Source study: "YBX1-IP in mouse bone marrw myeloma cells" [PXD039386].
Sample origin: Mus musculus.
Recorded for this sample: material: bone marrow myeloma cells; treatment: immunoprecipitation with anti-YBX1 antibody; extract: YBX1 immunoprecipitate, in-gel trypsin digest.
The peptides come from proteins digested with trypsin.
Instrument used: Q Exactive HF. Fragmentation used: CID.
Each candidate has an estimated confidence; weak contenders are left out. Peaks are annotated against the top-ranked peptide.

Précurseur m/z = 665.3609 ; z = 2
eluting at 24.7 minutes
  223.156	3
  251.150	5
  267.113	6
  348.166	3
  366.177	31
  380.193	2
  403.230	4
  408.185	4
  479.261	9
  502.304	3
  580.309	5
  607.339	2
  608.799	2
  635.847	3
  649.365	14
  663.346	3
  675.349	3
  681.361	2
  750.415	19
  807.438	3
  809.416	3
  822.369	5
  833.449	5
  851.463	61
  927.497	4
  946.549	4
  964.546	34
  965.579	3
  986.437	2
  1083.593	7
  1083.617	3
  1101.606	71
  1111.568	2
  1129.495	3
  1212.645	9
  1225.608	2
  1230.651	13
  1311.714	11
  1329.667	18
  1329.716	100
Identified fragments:
m/z 403.230: y3
m/z 502.304: y4
m/z 649.365: y5
m/z 750.415: y6
m/z 851.463: y7
m/z 964.546: y8
m/z 1101.606: y9
m/z 1230.651: y10
m/z 366.177: b3
m/z 479.261: b4
m/z 580.309: b5
m/z 681.361: b6
m/z 927.497: b8
m/z 833.449: y7-H2O
m/z 1083.593: y9-H2O
m/z 1212.645: y10-H2O
m/z 348.166: b3-H2O
m/z 663.346: b6-H2O
m/z 1329.716: p
m/z 223.156: int(HL-CO)
m/z 251.150: int(HL)
m/z 380.193: int(EHL)
Best hit: VEHLTTFVLDR (confidence 99%)
Modifications: none
Precursor error: -1.2 ppm
Backbone bonds with an ion: 8 of 10
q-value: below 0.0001
Taxon: Mus musculus
Residues whose order the peaks leave open: L9-R11